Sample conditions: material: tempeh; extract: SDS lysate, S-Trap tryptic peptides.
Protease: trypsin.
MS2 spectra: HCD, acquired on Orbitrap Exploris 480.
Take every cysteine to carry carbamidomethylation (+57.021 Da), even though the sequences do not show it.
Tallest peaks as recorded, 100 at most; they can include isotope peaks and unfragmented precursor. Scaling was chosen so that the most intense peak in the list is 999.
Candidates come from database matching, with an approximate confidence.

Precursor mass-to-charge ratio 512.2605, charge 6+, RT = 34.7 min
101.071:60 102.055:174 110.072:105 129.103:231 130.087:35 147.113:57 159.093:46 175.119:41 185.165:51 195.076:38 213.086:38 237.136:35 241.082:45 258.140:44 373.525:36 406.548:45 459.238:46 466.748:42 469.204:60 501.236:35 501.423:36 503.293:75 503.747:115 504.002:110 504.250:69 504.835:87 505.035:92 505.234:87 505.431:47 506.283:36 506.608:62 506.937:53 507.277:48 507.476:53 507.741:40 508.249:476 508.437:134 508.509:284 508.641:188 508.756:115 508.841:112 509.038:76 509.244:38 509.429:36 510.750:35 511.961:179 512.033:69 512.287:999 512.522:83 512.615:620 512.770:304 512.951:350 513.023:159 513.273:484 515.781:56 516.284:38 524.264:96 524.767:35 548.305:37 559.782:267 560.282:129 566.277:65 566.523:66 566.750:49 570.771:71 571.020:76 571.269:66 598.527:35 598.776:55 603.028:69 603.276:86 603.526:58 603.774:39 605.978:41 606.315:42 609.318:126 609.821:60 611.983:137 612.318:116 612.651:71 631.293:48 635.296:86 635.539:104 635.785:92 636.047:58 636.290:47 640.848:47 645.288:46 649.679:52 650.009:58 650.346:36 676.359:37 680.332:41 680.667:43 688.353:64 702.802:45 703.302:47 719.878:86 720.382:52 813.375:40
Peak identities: 147.113 y1, 548.305 y5, 515.781 y10 2+, 688.353 y19 3+, 237.136 b2, 503.747 b9 2+, 680.332 b18 3+, 129.103 y1-H2O, 130.087 y1-NH3, 509.429 p-NH3 6+, 101.071 imm Q, 102.055 imm E, 110.072 imm H, 504.250 b9 2+ isotope, 516.284 y10 2+ isotope, 680.667 b18 3+ isotope
Ranked matches:
  VHTTTHETVVTTHNHNQTPSINASGEKK - good
Modifications: none
Theoretical neutral mass: 3067.5071 Da
Error: +4.0 ppm
Backbone bonds with an ion: 5 of 27
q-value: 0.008